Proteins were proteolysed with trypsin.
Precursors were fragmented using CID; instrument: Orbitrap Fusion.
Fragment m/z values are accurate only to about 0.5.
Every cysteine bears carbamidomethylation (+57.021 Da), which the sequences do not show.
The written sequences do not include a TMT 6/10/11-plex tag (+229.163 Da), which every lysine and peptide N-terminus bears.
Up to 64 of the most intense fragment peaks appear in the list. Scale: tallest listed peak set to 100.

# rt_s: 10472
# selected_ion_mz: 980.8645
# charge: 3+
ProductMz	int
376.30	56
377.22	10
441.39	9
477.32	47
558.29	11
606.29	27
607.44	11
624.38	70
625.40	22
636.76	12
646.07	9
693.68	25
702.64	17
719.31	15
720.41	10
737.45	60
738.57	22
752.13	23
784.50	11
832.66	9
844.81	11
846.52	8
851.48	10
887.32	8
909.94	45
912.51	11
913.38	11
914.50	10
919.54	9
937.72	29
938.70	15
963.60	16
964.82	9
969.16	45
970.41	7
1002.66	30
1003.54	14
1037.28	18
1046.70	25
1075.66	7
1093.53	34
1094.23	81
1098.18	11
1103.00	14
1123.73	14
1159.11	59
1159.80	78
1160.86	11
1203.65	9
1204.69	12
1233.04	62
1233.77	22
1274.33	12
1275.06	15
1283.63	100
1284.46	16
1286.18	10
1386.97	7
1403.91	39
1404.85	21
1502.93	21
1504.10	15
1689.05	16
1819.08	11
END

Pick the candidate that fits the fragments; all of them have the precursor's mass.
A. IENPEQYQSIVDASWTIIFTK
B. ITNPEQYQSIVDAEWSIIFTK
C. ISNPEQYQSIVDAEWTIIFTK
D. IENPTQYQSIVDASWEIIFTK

ITNPEQYQSIVDAEWSIIFTK, option B.

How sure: high
What each peak is:
y1	376.30
y1 iso1	377.22
y2	477.32
b3	558.29
y3	624.38
y3 iso1	625.40
b9^2	646.07
b10-H2O^2	693.68
b10^2	702.64
y4	737.45
y4 iso1	738.57
b11^2	752.13
b5	784.50
y5-H2O	832.66
b13^2	844.81
b14^2	909.94
b6	912.51
y6-H2O	919.54
y6	937.72
y6 iso1	938.70
b15^2	1002.66
b16-H2O^2	1037.28
b7	1075.66
b17-H2O^2	1093.53
b17^2	1103.00
y7	1123.73
b18^2	1159.11
b8	1203.65
b19^2	1233.04
b20-H2O^2	1274.33
b20^2	1283.63
b10	1403.91
b10 iso1	1404.85
b11	1502.93
b11 iso1	1504.10